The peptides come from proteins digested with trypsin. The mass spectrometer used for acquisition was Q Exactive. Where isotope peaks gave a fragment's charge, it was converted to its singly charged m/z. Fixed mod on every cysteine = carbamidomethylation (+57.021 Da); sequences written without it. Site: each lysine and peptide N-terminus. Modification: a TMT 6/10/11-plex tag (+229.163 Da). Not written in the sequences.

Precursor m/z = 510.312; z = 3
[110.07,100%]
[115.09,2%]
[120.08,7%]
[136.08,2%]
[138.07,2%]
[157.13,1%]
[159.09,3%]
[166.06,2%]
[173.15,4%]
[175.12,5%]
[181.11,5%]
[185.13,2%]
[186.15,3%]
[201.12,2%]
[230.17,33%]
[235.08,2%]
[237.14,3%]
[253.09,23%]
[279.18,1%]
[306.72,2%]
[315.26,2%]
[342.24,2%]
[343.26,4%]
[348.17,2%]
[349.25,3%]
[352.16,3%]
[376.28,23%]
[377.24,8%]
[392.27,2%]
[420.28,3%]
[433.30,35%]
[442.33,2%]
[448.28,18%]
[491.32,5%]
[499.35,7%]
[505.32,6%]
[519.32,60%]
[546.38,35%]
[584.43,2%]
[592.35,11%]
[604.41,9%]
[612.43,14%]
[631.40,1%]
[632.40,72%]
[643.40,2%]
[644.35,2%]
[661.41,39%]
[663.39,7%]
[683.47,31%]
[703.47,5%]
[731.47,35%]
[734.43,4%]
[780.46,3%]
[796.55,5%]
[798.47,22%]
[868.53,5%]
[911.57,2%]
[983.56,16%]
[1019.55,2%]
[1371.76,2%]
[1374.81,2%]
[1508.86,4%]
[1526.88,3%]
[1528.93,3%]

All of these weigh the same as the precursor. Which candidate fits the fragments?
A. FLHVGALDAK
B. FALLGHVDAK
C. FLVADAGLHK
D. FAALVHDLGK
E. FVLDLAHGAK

D

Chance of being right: 0.99
Interpreted peaks: {"110.07": "H immonium", "120.08": "F immonium", "157.13": "internal-AL-CO", "185.13": "internal-AL", "230.17": "cleaved tag", "237.14": "internal-VH", "253.09": "internal-HD", "349.25": "a1", "352.16": "internal-VHD", "376.28": "y1", "377.24": "b1", "420.28": "a2", "433.30": "y2", "448.28": "b2", "491.32": "a3", "519.32": "b3", "546.38": "y3", "604.41": "a4", "632.40": "b4", "643.40": "y4-H2O", "661.41": "y4", "703.47": "a5", "731.47": "b5", "780.46": "y5-H2O", "798.47": "y5", "868.53": "b6", "983.56": "b7", "1528.93": "precursor"}